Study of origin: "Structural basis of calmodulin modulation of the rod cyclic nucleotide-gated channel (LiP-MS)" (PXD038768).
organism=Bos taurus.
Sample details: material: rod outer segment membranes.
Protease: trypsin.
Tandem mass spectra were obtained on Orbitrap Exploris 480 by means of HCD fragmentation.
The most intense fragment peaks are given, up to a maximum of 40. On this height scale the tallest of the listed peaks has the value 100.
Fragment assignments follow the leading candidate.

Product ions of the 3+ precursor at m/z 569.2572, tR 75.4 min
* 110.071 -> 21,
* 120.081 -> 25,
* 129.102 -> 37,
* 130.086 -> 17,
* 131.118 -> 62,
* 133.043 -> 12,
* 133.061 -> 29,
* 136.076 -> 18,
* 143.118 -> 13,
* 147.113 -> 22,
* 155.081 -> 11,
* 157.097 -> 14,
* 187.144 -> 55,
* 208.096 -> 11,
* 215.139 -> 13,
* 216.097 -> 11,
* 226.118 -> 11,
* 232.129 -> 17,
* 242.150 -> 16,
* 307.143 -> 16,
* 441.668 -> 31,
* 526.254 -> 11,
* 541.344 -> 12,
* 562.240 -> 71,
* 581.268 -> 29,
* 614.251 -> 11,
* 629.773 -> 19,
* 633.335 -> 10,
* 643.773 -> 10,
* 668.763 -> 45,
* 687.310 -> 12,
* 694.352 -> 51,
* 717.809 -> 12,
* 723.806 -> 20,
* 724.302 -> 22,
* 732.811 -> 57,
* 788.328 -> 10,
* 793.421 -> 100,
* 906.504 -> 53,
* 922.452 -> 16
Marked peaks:
y1 +K 147.113
y2 +C(cam) 307.143
y12++ 732.811
b2 +LQ 242.150
y1-H2O 129.102
y1-NH3 130.086
y12-H2O++ 723.806
y12-NH3++ 724.302
y13-NH3++ 788.328
C(cam) immonium 133.043
Y immonium 136.076
Proposed peptide: LQPQVYSPGDYIC(cam)K, carrying a calcium ion in place of two protons (+37.947 Da) at an undetermined site
Certainty: 0.40
Also possible: none of these (0.60)